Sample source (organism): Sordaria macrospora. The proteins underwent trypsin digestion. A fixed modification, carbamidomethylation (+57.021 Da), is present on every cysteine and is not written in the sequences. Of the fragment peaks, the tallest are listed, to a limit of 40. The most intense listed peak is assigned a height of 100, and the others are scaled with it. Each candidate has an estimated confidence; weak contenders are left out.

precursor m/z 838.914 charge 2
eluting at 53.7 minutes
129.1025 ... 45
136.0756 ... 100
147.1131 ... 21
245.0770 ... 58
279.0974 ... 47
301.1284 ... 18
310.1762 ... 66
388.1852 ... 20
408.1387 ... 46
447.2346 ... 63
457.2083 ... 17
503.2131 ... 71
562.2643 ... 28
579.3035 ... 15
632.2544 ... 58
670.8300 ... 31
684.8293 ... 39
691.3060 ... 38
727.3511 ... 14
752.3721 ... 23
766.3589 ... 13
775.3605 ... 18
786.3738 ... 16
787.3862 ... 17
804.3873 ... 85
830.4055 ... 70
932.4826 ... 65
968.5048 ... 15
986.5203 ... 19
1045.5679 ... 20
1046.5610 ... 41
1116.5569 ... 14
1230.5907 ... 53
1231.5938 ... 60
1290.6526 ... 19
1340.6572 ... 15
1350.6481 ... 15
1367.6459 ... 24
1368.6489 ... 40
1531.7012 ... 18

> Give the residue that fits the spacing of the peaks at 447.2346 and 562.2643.
The gap comes to 115.0297. The residue that fits is aspartate (D), residue mass 115.0269.

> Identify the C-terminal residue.
K, that is, lysine.

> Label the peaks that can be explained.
[(147.1131, "y1"), (310.1762, "y2"), (447.2346, "y3"), (562.2643, "y4"), (691.3060, "y5"), (804.3873, "y6"), (932.4826, "y7"), (1045.5679, "y8"), (388.1852, "b3"), (503.2131, "b4"), (632.2544, "b5"), (986.5203, "b8"), (1230.5907, "b10"), (1367.6459, "b11"), (129.1025, "y1-H2O"), (786.3738, "y6-H2O"), (968.5048, "b8-H2O"), (830.4055, "p-NH3^2+"), (245.0770, "int(DE)"), (279.0974, "int(YD)"), (301.1284, "int(HY)"), (408.1387, "int(YDE)"), (136.0756, "immonium Y"), (1231.5938, "b10 iso1"), (1368.6489, "b11 iso1")]

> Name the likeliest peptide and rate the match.
(-17.03)-QLYDELKLEDHYK
Estimated confidence: confident

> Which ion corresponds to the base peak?
m/z 136.0756 is assigned as immonium Y, that is, the immonium ion of tyrosine.